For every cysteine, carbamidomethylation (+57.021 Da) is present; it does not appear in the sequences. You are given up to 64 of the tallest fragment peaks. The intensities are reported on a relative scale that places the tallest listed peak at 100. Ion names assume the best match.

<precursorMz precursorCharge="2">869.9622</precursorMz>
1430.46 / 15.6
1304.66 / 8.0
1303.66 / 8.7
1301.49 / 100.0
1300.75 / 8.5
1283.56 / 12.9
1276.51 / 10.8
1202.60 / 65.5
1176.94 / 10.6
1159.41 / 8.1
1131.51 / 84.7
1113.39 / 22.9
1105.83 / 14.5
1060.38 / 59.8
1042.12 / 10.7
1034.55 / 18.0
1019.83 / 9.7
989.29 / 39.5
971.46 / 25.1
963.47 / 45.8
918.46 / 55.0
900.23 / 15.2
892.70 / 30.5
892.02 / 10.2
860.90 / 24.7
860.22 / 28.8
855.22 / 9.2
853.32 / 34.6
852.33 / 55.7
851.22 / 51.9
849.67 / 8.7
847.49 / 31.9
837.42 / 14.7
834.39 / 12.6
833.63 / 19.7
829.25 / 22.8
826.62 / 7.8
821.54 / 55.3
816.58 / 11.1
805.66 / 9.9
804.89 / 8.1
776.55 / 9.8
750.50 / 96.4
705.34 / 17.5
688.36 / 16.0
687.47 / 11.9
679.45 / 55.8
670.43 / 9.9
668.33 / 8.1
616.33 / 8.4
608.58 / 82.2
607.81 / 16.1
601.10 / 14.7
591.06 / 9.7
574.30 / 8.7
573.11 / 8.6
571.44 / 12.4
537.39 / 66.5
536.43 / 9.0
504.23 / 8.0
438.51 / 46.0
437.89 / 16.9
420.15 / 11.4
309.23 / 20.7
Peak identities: y2 (309.23), y3 (438.51), y4 (537.39), y5 (608.58), b7-H2O (616.33), y6 (679.45), b8-H2O (687.47), b8 (705.34), y7 (750.50), b9 (776.55), y8 (821.54), b10 (847.49), prec-H2O++ (860.90), y9 (892.70), b11 (918.46), y10 (963.47), b12-H2O (971.46), y11 (1034.55), b13 (1060.38), y12 (1105.83), b14 (1131.51), b15 (1202.60), y15-H2O (1300.75), b16 (1301.49)
Peptide: YGLSAAAAAAAAAAAVEQR[Label:13C(6)]
Confidence: 99%
Mods: a heavy SILAC label on R19 | Elemental formula: C68[13C]6H121N23O25 | Share of listed intensity explained: 62% | Backbone bonds with an ion: 11 of 18 | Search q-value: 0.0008 | Protein match: Probable E3 ubiquitin-protein ligase IRF2BPL (Irf2bpl, Q8K3X4) | Location: 130-148

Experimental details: The analysed material came from Mus musculus. Sample conditions: strain: TtT/GF; material: cultured cells; silac mix: vehicle (light) and TGFβ (heavy); fraction: fraction 10. Protease used: trypsin. Mass spectrometer: LTQ Orbitrap. Fragment tolerance: 0.5 m/z.